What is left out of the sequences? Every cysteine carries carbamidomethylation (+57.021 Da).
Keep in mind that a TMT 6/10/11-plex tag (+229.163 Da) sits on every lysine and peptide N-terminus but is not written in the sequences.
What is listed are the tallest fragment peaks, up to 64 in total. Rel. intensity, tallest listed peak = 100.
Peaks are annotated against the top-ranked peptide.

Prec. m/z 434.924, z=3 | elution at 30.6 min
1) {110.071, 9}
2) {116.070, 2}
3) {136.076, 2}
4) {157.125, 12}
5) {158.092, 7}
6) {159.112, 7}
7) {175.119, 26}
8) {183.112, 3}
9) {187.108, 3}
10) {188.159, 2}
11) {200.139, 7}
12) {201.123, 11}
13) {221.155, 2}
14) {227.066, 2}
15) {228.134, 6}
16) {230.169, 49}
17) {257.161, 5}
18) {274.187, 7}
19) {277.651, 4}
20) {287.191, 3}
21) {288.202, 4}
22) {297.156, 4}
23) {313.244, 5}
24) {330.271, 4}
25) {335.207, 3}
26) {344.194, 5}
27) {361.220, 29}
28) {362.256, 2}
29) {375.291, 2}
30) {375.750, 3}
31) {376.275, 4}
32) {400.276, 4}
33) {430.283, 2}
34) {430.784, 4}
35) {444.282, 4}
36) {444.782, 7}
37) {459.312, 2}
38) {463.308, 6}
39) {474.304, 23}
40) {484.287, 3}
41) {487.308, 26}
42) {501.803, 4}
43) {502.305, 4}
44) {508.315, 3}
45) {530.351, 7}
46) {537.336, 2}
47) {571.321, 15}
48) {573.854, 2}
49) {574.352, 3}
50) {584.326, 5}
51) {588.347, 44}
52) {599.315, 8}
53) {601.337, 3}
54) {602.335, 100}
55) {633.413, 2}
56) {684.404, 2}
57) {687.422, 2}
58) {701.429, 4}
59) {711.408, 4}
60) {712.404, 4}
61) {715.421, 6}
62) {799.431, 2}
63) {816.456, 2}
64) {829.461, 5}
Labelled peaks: [(602.335, "b4"), (230.169, "cleaved tag"), (588.347, "y5"), (487.308, "b3"), (175.119, "y1"), (571.321, "y5-NH3"), (201.123, "int(VT)"), (158.092, "y1-NH3"), (715.421, "b5"), (584.326, "b4-H2O"), (701.429, "y6"), (288.202, "y2"), (183.112, "int(VT-H2O)"), (287.191, "b1"), (684.404, "y6-NH3"), (799.431, "y7-NH3"), (459.312, "a3"), (816.456, "b6"), (687.422, "a5")]
Suggested sequence: GVTDLTAQIR
Probability: 65%
Close rivals: GVTDTLAQIR, 10%

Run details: Taxon: Homo sapiens. Sample details: material: cultured cells. Proteolysis: trypsin. MS2 spectra: HCD, acquired on Orbitrap Fusion Lumos.